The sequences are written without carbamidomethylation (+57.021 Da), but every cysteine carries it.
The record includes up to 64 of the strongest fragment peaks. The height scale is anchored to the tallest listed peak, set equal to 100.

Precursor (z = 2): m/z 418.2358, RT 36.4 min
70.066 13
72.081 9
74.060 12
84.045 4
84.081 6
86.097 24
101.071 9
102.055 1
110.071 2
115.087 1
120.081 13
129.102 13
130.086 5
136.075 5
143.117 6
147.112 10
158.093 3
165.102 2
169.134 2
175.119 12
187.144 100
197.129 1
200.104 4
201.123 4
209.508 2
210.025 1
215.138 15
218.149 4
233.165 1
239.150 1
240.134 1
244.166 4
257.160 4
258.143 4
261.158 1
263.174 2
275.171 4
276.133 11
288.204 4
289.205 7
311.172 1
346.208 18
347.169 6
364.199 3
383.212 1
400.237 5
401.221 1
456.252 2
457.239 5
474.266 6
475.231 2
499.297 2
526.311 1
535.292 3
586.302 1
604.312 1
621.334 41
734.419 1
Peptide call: TLFQAQK (prob. 0.99)
Modifications: none; Elemental formula: C38H62N10O11; Monoisotopic mass: 834.4600 Da; Mass error: -3.5 ppm; Share of listed intensity explained: 76%; Bond coverage: 6 of 6; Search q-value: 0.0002; From protein: Ribosome-binding ATPase YchF (ychF, A0A9R0P5J1); Residues: 176-182; Observed mass: 834.457 Da; Residues the ladder does not order: none
Interpreted peaks: 74.060 is a1, 84.045 is immonium Q-NH3, 84.081 is immonium K-NH3, 86.097 is immonium L/I, 101.071 is immonium Q, 120.081 is immonium F, 129.102 is y1-H2O, 130.086 is y1-NH3, 147.112 is y1, 187.144 is a2, 197.129 is b2-H2O, 200.104 is int(QA), 215.138 is b2, 233.165 is int(LF-CO), 257.160 is y2-H2O, 258.143 is y2-NH3, 261.158 is int(LF), 275.171 is y2, 276.133 is int(FQ), 311.172 is y5 2+, 346.208 is y3, 347.169 is int(FQA), 456.252 is y4-H2O, 457.239 is y4-NH3, 474.266 is y4, 475.231 is int(FQAQ), 604.312 is y5-NH3, 621.334 is y5, 734.419 is y6

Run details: Source organism: Amycolatopsis mediterranei S699. Recorded for this sample: material: cells. Cleavage enzyme: trypsin. Instrument = Q Exactive.